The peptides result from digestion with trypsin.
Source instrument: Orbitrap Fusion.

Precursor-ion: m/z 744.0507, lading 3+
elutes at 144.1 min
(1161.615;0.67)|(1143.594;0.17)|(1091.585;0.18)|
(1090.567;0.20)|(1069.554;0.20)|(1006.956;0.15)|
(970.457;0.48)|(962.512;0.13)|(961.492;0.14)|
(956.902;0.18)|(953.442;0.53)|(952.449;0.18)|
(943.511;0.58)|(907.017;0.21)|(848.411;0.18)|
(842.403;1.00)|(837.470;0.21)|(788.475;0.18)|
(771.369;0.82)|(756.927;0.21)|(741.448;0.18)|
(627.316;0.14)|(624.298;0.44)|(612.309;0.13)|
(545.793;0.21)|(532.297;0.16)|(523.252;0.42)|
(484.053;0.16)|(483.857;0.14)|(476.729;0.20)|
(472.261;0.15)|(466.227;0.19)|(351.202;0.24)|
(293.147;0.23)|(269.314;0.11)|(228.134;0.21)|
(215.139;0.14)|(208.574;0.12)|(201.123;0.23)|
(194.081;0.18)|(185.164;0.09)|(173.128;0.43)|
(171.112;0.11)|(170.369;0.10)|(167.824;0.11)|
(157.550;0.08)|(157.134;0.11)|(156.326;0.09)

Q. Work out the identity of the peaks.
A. 351.202 y3, 466.227 y4, 523.252 y5, 624.298 y6, 771.369 y7, 842.403 y8, 970.457 y9, 201.123 b2, 741.448 b7, 943.511 b9, 472.261 b9(2+), 1090.567 b10, 545.793 b10(2+), 1161.615 b11, 952.449 y9-H2O, 953.442 y9-NH3, 476.729 y9-H2O(2+), 1143.594 b11-H2O, 173.128 a2, 171.112 int(IG), 228.134 int(VQ)

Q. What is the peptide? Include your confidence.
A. SLIGKEISDFAVQAFTGN[+0.9840]GFK
Conf.: 98%

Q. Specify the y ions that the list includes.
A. y3, y4, y5, y6, y7, y8 and y9.